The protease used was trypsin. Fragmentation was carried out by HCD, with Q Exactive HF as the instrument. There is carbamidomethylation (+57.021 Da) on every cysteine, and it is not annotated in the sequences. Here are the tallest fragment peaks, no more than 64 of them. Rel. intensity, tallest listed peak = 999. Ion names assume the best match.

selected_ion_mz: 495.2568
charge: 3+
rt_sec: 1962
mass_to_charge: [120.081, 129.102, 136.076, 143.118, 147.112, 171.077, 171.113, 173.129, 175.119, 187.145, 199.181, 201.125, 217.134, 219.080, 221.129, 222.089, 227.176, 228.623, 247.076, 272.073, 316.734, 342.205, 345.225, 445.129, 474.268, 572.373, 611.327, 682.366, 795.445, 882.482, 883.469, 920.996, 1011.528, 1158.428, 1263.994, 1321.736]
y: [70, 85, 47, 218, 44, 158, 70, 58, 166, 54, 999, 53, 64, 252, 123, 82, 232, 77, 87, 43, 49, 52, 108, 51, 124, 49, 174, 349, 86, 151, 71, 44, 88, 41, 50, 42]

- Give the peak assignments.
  {"175.119": "y1 +R", "345.225": "y3 +GL", "474.268": "y4 +E", "611.327": "y5 +H", "682.366": "y6 +A", "795.445": "y7 +I", "882.482": "y8 +S", "1011.528": "y9 +E", "227.176": "b2 +LL", "342.205": "b3 +D", "199.181": "a2", "143.118": "int. GL-CO", "171.113": "int. GL", "173.129": "int. SI-CO", "201.125": "int. SI", "219.080": "int. DM-CO", "247.076": "int. DM"}

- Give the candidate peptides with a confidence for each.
  LLDMESIAHEGLR (confident, 99%)

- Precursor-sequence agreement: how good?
  Expected m/z 495.2573; deviation -1.0 ppm.

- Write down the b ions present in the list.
  b2 and b3.